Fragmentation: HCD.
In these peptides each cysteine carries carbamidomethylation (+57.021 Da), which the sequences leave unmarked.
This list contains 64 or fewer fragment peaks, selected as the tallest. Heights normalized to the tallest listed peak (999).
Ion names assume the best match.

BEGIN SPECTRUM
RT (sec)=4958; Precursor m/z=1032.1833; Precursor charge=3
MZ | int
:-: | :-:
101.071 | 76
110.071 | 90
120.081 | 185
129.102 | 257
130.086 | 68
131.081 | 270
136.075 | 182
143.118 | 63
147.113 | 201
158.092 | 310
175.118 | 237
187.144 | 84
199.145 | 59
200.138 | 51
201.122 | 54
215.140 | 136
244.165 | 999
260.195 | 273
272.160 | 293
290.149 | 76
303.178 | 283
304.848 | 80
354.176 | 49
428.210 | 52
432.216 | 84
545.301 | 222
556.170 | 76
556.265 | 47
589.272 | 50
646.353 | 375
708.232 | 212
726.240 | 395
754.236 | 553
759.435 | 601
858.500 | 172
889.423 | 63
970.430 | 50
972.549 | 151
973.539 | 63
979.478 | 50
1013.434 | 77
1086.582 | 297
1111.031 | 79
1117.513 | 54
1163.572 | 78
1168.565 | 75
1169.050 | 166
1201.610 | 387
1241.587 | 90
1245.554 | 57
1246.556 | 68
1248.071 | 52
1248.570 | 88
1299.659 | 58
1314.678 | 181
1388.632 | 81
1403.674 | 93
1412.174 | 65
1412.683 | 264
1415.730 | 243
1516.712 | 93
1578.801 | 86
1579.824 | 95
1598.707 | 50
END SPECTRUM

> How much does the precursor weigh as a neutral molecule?
In daltons, 3093.528, from (m/z − 1.00728) × 3.

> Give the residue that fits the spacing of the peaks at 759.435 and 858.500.
Measured gap 99.065 versus residue mass 99.068: a match to valine (V).

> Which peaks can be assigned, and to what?
imm Q (101.071), imm H (110.071), imm F (120.081), a2 (131.081), imm Y (136.075), y1-17 (158.092), y1 (175.118), int(IS) (201.122), a3 (244.165), b3 (272.160), y2 (303.178), int(PQQ) (354.176), b5-18 (428.210), y3 (432.216), y4 (545.301), y5 (646.353), y6 (759.435), y7 (858.500), y8 (972.549), y25^3 (979.478), y9 (1086.582), y19-18^2 (1163.572), b21^2 (1168.565), y10 (1201.610), b12 (1241.587), y11 (1314.678), b13 (1388.632), y24-17^2 (1403.674), y24^2 (1412.174), y12 (1415.730), b14 (1516.712), y13 (1578.801)

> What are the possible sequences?
GTISSASFHPQQFQYTLDNNVLTLEQR (prob. 99%)